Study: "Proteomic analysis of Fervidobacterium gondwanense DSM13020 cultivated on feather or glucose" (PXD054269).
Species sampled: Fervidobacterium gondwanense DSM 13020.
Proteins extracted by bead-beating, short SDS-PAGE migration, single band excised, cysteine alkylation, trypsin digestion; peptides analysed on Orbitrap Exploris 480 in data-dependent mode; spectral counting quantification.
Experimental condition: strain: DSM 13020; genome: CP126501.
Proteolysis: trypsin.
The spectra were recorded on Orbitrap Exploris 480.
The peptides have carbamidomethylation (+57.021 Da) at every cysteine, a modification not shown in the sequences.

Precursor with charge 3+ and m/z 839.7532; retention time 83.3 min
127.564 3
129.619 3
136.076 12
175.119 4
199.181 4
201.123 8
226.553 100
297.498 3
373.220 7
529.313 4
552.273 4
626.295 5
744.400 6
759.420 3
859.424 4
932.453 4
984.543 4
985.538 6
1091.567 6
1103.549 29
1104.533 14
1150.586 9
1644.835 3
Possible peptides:
  DLPYHPLSINYTPFDSQGVPTR	0.90
PTMs: none
Chemical formula: C115H169N29O35
Calculated monoisotopic mass: 2516.2336 Da
Matched intensity: 37%
Bond coverage: 8 of 21
Organism: Fervidobacterium gondwanense
Marked peaks: imm. Y (136.076), y1+ (175.119), a2+ (201.123), y3+ (373.220), y5+ (529.313), y10++ (552.273), b5+ (626.295), y7+ (744.400), y8+ (859.424), y10+ (1103.549), b10+ (1150.586)